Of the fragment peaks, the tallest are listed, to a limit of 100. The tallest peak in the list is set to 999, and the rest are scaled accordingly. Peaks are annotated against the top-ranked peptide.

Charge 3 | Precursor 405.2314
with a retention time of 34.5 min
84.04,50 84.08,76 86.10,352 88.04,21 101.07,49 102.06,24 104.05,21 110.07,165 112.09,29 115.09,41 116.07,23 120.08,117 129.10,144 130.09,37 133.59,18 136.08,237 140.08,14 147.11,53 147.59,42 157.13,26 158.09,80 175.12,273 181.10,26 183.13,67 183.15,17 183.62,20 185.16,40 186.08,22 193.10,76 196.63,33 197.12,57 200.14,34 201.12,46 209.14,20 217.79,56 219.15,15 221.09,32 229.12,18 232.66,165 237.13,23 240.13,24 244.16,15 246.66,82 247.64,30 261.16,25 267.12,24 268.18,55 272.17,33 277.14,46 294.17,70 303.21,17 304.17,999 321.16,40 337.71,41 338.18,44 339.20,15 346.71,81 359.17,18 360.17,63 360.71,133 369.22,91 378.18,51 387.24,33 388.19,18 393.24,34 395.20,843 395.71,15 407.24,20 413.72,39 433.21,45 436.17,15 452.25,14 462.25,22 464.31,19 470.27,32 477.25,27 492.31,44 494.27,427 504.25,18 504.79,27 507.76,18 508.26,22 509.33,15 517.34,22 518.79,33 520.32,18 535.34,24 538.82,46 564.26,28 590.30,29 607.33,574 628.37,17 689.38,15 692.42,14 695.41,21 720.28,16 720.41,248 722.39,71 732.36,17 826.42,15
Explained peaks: {"y1": 175.12, "y2": 338.18, "y3": 395.20, "y4": 494.27, "y4^2+": 247.64, "y6": 722.39, "y9^2+": 538.82, "b2": 294.17, "b2^2+": 147.59, "b3": 393.24, "b3^2+": 197.12, "b4": 492.31, "b4^2+": 246.66, "b5": 607.33, "b5^2+": 304.17, "b6": 720.41, "b6^2+": 360.71, "y1-NH3": 158.09, "y2-NH3": 321.16, "y3-NH3": 378.18, "y4-NH3": 477.25, "y8-NH3^2+": 452.25, "b2-NH3": 277.14, "b5-NH3": 590.30, "a4": 464.31, "a6": 692.42, "internal GY-CO": 193.10, "internal DL-CO": 201.12, "internal GY": 221.09, "internal DL": 229.12, "imm L/I": 86.10, "imm D": 88.04, "imm H": 110.07, "imm R-NH3": 112.09, "imm Y": 136.08}
Sequence: HRVVDLVGYR [99%]
Elemental formula: C54H88N18O14
Calculated mass: 1212.6727 Da
Precursor mass error: -0.3 ppm
Share of listed intensity explained: 70%
Cleavages seen: 9 of 9
Protein: E3 ubiquitin-protein ligase TRIM56 (Trim56, Q80VI1)
Taxon: Mus musculus
Stretches of unproven order: none

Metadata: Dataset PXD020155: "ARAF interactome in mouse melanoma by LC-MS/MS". The biological material was derived from Mus musculus. Recorded for this sample: strain: NRAS-mutated mouse melanoma cells; material: cultured melanoma cells; medium: HAM F-12 with 10% fetal bovine serum; extract: anti-ARAF immunoprecipitation, on-bead tryptic digest. Peptides were produced with trypsin as the protease. Acquisition: HCD on Q Exactive HF-X.